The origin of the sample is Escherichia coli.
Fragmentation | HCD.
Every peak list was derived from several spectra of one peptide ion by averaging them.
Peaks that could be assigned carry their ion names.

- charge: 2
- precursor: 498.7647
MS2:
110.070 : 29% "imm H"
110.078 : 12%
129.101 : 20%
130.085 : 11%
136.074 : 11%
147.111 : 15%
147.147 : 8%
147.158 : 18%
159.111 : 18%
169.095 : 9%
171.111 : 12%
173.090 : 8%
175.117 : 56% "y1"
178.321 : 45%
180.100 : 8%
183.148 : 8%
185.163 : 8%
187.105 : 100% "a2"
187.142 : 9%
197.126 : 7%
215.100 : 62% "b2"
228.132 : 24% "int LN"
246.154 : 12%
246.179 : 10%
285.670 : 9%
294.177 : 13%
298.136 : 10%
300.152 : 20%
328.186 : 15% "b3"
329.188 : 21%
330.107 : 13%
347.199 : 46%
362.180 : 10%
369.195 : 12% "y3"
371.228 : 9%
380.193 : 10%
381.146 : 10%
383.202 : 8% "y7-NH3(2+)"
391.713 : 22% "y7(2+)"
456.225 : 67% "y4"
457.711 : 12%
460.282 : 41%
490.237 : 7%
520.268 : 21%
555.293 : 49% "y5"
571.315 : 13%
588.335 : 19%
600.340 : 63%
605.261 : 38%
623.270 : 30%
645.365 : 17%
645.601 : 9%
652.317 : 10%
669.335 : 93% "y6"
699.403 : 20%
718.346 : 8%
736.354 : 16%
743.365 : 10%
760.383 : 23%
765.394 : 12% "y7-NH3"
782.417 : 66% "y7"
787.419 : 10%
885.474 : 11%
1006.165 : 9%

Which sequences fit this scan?
DVLNVSGHR
Assignment confidence: 99%

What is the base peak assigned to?
Assignment for m/z 187.105: a2, i.e. the first 2 residues (DV), charge 1+, minus CO.